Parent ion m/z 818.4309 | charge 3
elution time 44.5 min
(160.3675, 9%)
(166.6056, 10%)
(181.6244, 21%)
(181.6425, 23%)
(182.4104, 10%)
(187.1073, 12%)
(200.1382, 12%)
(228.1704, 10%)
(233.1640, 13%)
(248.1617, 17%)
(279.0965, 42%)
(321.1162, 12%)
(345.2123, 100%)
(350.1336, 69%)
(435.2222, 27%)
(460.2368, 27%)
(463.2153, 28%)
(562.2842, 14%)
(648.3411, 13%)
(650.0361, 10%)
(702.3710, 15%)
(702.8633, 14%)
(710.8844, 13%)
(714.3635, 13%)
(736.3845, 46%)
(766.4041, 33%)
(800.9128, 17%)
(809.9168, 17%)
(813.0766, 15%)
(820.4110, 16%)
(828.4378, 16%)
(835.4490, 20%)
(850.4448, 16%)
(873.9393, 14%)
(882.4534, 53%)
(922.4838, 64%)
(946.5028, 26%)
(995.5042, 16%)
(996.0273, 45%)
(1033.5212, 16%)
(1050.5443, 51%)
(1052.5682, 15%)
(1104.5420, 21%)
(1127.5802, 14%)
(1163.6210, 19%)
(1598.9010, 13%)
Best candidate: YDAIVKPTTDK[+58.0055]LQSVYIDPTK
Est. probability: 0.75
Also possible: anything else 0.25
Observed mass: 2452.271 Da
Fragment matches: 345.2123 is y3; 350.1336 is b3; 922.4838 is y8; 882.4534 is y15 2+; 1050.5443 is y9; 736.3845 is y6; 996.0273 is y17 2+; 279.0965 is b2; 766.4041 is b13 2+; 463.2153 is b4; 435.2222 is a4; 460.2368 is y4; 946.5028 is y16 2+; 1104.5420 is b10; 835.4490 is y7; 1163.6210 is y10; 809.9168 is b14 2+; 800.9128 is b14-H2O 2+; 248.1617 is y2; 1033.5212 is y9-NH3; 850.4448 is b15-H2O 2+; 702.3710 is b12 2+; 1052.5682 is y18 2+; 873.9393 is y15-NH3 2+; 562.2842 is b5; 714.3635 is int PTTDK[+58.0055]L; 187.1073 is int SV; 228.1704 is int VK

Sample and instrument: The analysed material came from Saccharomyces cerevisiae. The study asks which proteins, especially retromer cargoes, accumulate in the vacuole when the retromer subunit Vps35 is missing. Vacuoles were isolated from wild-type and vps35 deletion budding yeast grown to stationary phase and compared by label-free proteomics. Enzyme used for proteolysis: trypsin. How were the spectra acquired? On Orbitrap Eclipse, using HCD.